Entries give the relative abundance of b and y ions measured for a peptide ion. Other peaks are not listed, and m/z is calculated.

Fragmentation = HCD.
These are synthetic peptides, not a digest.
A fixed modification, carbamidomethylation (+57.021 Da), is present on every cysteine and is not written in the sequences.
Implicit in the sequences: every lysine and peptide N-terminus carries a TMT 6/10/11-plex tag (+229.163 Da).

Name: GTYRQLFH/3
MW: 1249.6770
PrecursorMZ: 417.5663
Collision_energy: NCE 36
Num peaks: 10
156.08 100 y_1
287.19 3 b_1
303.15 12 y_2
354.21 55 b_4^2
388.24 25 b_2
418.23 45 b_5^2
474.78 19 b_6^2
548.31 10 b_7^2
551.30 17 b_3
707.40 6 b_4

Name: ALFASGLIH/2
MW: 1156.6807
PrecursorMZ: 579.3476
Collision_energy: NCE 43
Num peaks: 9
156.08 100 y_1
269.16 8 y_2
301.21 21 b_1
414.29 32 b_2
561.36 32 b_3
632.40 19 b_4
719.43 19 b_5
776.45 46 b_6
889.53 9 b_7

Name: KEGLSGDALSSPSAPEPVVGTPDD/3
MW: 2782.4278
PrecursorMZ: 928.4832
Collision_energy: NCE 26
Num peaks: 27
249.07 4 y_2
346.12 100 y_3
447.17 7 y_4
504.19 6 y_5
573.33 6 b_7^2
603.26 11 y_6
608.85 3 b_8^2
665.39 8 b_9^2
708.91 8 b_10^2
752.42 21 b_11^2
799.38 10 y_8
844.47 14 b_13^2
879.99 53 b_14^2
993.03 51 b_16^2
1025.48 7 y_10
1041.56 2 b_17^2
1091.09 28 b_18^2
1096.52 1 y_11
1140.63 28 b_19^2
1145.66 4 b_7
1169.14 6 b_20^2
1219.66 26 b_21^2
1280.60 2 y_13
1329.78 3 b_9
1416.81 2 b_10
1503.84 4 b_11
1758.96 3 b_14

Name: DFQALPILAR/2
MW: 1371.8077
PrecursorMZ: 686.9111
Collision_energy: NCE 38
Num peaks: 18
175.12 95 y_1
246.16 13 y_2
345.20 83 b_1
359.24 10 y_3
472.32 2 y_4
492.27 22 b_2
569.38 39 y_5
620.32 44 b_3
682.46 16 y_6
691.36 100 b_4
753.50 20 y_7
804.45 91 b_5
881.56 13 y_8
901.50 5 b_6
1014.58 14 b_7
1028.63 38 y_9
1127.67 5 b_8
1198.70 4 b_9

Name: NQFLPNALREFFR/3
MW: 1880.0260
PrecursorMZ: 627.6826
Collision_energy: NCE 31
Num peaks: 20
175.12 85 y_1
322.19 7 y_2
344.21 19 b_1
469.26 30 y_3
469.76 5 y_7^2
472.27 78 b_2
575.31 24 y_9^2
598.30 18 y_4
619.34 100 b_3
631.85 11 y_10^2
642.37 14 b_9^2
705.39 21 y_11^2
706.90 28 b_10^2
732.42 99 b_4
769.42 33 y_12^2
780.43 34 b_11^2
853.96 87 b_12^2
943.52 5 b_6
1014.56 7 b_7
1149.62 9 y_9